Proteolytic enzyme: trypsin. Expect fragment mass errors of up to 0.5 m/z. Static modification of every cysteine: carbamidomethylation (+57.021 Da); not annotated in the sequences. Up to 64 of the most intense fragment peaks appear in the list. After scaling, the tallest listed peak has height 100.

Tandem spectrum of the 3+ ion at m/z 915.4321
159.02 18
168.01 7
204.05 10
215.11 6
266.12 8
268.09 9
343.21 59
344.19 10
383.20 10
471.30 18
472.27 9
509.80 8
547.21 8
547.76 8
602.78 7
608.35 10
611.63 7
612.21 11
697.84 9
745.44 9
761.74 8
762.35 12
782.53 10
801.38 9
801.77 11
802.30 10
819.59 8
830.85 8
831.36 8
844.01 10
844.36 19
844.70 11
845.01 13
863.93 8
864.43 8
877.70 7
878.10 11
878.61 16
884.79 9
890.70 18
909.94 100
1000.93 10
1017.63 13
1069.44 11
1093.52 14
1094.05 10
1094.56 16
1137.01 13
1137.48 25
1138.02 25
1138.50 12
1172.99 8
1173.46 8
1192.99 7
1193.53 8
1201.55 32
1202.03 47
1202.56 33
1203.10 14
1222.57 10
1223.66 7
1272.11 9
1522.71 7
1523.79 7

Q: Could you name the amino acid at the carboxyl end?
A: Glycine (G).

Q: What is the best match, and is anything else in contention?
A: LTWASHEKMHEGDEGPGHHHKPGLG [99%]

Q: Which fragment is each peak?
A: y4 343.21, b21^2 1202.03, y23^3 844.36, immonium W 159.02, b24^3 890.70, y5 471.30, y11 or y20^2 1093.52, y21^2 1137.01, y12^2 612.21, b19^2 1069.44, y24^3 878.10, b3-H2O 383.20, y12 1222.57, b18^2 1000.93, y6 608.35, y14^2 697.84, y7 745.44, b21^3 801.38, y8-H2O 864.43, y11^2 547.21, b13^2 761.74, y16^2 831.36, y22^2 1172.99, y15 1523.79, b13 1522.71, y12 M+1 1223.66, b2 215.11

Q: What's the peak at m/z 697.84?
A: The peak at m/z 697.84 comes from y14^2, that is, the last 14 residues (GDEGPGHHHKPGLG), charge 2+.

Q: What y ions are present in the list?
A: y4, y5, y6, y7, y11, y12, y14, y15, y16, y21, y22, y23 and y24.

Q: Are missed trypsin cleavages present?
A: The missed-cleavage count is 1, with no cut after K8.